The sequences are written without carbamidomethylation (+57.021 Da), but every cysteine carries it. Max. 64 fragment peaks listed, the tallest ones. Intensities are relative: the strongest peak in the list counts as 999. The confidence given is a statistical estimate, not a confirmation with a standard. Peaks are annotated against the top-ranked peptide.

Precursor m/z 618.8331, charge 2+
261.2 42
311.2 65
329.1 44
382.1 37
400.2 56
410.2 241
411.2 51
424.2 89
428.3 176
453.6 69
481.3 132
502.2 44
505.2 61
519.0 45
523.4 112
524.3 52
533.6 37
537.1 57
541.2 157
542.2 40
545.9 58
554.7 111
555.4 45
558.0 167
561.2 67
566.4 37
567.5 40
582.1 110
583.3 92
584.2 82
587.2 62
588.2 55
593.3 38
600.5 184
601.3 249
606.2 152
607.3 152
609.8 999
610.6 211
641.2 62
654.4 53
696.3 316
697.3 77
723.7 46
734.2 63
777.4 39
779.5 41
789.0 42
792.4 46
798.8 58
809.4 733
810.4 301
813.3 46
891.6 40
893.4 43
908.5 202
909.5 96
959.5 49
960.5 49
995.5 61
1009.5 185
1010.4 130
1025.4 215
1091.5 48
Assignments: 261.2 -> y2, 311.2 -> b4-18, 329.1 -> b4, 400.2 -> a5, 410.2 -> b5-18, 424.2 -> y3, 428.3 -> b5, 481.3 -> y4, 523.4 -> b6-18, 524.3 -> b6-18 iso1, 541.2 -> b6, 542.2 -> b6 iso1, 582.1 -> y5, 609.8 -> p-18^2+, 696.3 -> y6, 697.3 -> y6 iso1, 792.4 -> y7-17, 809.4 -> y7, 810.4 -> y7 iso1, 908.5 -> y8, 909.5 -> y8 iso1, 959.5 -> b10-17, 1009.5 -> y9, 1010.4 -> y9 iso1, 1091.5 -> y10-17
Peptide candidates:
- AGVTVINTGYNK, probability 0.99
Chemical formula: C54H89N15O18 | Calculated mass: 1235.6510 Da | Share of listed intensity explained: 59% | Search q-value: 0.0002 | Species: Ceratopteris richardii | Observed mass: 1235.652 Da | Order not fixed by the main ion series: A1-V3, N11-K12

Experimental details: Source organism: Ceratopteris richardii. Protein cleavage by trypsin. MS/MS acquired on Orbitrap Fusion. Fragments were measured at unit resolution, so match them within 0.5 m/z.